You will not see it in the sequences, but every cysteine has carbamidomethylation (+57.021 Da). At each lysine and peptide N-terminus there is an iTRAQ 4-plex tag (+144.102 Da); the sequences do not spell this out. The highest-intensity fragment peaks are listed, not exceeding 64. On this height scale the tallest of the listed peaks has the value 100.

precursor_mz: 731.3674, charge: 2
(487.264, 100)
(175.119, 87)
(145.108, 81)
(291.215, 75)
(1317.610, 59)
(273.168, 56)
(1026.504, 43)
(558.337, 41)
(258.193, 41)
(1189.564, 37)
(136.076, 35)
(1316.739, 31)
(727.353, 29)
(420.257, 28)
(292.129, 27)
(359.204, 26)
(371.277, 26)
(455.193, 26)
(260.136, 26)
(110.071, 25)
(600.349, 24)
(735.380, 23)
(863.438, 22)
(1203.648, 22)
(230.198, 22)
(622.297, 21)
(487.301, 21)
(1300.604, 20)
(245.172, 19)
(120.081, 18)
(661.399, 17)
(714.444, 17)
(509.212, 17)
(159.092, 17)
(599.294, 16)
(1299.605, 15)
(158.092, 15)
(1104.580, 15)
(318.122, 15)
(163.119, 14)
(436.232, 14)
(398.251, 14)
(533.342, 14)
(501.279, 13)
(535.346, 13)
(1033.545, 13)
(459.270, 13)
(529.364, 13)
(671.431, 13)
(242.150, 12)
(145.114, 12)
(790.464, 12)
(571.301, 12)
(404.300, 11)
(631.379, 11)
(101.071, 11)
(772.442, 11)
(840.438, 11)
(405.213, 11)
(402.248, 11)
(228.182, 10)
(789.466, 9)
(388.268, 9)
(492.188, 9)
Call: QYYQILSSCR
Certainty: firm, 99%
Competing matches: none found
Formula: C61[13C]3H100N17[15N]O19S | Precursor mass error: -0.1 ppm | Bonds covered: 7 of 9 | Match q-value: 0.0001 | Source protein: Carnitine O-acetyltransferase (Crat, P47934) | Observed mass: 1460.720 Da | Cleavage: one end was not made by the enzyme
Fragment ions: 175.119: y1; 145.108: cleaved tag; 273.168: b1; 1026.504: y8; 1189.564: y9; 136.076: immonium Y; 727.353: b4; 455.193: int YYQ; 735.380: y6; 863.438: y7; 622.297: y5; 245.172: a1; 509.212: y4; 599.294: b3; 158.092: y1-NH3; 318.122: y2-NH3; 436.232: b2; 571.301: a3; 101.071: immonium Q; 840.438: b5; 405.213: int YQI; 492.188: y4-NH3

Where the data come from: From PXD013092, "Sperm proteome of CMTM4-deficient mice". Source species: Mus musculus. Sample conditions: material: sperm; itraq mix: Cmtm4 knockout and wild type. For digestion, trypsin was used. The experiment used Q Exactive as its mass spectrometer.